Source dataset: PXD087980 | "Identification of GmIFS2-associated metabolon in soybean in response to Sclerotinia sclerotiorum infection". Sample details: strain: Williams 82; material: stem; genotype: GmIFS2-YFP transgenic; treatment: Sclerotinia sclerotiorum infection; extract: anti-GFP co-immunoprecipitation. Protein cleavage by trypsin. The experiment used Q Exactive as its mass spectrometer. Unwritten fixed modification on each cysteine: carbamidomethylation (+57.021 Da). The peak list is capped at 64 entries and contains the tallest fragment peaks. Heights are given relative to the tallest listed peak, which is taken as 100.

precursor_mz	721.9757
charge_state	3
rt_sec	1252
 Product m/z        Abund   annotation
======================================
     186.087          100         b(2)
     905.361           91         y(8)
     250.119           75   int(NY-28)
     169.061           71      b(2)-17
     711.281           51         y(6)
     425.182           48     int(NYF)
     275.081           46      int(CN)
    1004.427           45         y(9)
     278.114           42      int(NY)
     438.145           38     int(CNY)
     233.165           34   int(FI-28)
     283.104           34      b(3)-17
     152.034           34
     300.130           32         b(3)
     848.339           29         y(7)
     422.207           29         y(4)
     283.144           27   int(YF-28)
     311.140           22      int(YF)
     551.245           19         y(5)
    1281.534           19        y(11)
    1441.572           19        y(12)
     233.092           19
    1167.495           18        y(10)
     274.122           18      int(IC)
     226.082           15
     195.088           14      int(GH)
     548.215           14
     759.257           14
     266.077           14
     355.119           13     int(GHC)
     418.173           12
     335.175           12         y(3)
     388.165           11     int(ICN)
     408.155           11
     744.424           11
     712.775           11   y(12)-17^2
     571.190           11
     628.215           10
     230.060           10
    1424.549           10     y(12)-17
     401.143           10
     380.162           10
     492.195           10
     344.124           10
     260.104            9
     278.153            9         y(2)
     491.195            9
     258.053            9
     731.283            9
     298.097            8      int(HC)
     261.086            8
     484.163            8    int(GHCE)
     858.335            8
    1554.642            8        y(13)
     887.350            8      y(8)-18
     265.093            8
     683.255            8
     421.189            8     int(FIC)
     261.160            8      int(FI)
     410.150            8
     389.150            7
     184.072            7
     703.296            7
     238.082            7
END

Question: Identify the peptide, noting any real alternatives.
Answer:
#1 GQNYFICNYVGHCESGMK: confident, 99%

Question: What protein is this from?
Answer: Basic blue protein (LOC100305948, C6SXA9), residues 98 to 115 (not unique: other genes encoding it, 1).

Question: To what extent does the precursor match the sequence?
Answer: With a calculated m/z of 721.9730, the error comes to +3.7 ppm.